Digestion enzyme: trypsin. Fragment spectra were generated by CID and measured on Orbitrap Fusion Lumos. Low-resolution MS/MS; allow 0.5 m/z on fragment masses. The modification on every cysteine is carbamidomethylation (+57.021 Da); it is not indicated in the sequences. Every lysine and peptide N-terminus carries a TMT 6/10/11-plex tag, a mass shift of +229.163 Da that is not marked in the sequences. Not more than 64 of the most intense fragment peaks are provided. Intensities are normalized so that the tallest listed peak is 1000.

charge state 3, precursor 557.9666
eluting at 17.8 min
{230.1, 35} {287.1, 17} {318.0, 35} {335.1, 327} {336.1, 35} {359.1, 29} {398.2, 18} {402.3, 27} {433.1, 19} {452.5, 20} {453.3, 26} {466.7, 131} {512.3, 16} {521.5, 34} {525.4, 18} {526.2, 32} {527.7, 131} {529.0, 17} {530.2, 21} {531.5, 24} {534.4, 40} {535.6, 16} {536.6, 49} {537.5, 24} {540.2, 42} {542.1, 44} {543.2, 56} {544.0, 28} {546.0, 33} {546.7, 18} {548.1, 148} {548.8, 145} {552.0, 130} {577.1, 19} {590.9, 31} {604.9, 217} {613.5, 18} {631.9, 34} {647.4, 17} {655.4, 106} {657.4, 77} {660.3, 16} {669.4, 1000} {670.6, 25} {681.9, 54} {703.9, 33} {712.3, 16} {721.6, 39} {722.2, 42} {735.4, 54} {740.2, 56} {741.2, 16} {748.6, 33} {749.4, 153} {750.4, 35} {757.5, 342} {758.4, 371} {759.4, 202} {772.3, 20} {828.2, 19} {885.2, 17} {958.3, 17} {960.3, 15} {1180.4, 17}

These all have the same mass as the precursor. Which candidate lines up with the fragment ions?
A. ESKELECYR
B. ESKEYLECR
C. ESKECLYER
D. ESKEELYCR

B. Count of matched b and y ions: 7 for A, 12 for B, 8 for C and 10 for D.

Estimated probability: 0.99
Marked peaks:
335.1,y2
740.2,y5
657.4,y8^2
359.1,b1
402.3,b3^2
466.7,b4^2
548.1,b5^2
669.4,b7^2
749.4,b8^2
604.9,b6^2 or y7-H2O^2
552.0,parent-H2O^3
741.2,y5 iso1